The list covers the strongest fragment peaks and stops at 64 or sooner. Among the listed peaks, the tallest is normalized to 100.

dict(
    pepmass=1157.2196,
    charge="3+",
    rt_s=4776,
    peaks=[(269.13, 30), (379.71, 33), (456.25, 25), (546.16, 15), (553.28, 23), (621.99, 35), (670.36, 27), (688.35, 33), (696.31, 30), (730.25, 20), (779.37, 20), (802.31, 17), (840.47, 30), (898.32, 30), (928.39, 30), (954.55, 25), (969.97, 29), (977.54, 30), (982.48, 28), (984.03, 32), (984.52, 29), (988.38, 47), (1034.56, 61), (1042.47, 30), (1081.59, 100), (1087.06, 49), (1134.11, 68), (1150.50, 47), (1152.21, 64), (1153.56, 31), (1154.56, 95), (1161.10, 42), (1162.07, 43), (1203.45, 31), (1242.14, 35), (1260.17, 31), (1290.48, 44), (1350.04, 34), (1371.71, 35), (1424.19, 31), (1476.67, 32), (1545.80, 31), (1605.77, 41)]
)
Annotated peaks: 730.25 y5+, 928.39 y15++, 977.54 b9+, 1081.59 b20-H2O++, 1134.11 b21++, 1203.45 y9+, 1242.14 b23++, 1290.48 y10+
Best candidate: VIVNTHAIEPQALVEFFGTLSSEWAM[Oxidation]EC[Carbamidomethyl]M[Oxidation]K
Probability: 0.60

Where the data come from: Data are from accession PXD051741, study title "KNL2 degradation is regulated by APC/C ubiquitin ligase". The sample was prepared from Arabidopsis thaliana. The sample: extract: IgG bead affinity purification, in-gel tryptic digest. Enzymatic digestion was performed using trypsin. Tandem mass spectra were obtained on maXis.